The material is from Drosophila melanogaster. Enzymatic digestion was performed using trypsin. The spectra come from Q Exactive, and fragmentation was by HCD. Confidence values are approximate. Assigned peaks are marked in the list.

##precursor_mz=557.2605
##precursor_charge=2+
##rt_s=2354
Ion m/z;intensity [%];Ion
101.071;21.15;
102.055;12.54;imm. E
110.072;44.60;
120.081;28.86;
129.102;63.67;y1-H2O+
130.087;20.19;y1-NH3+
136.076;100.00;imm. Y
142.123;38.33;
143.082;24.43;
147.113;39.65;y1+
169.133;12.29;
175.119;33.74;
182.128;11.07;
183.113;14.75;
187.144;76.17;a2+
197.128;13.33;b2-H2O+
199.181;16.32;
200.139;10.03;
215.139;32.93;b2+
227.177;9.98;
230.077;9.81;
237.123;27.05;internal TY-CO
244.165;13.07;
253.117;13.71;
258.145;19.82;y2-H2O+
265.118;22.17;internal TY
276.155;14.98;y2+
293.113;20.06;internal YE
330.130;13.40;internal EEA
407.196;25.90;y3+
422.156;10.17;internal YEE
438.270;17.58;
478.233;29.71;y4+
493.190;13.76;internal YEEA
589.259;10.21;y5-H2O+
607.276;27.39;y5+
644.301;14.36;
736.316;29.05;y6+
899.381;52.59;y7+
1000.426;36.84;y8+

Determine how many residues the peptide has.
The peptide is 9 residues long.

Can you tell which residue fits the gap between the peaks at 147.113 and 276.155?
The gap is 129.042, which matches glutamate (E), residue mass 129.043.

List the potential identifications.
  ITYEEAMEK | 99%

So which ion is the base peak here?
The ion observed at m/z 136.076 is imm. Y. It represents the immonium ion of tyrosine.

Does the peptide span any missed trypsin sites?
No.

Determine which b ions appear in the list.
b2.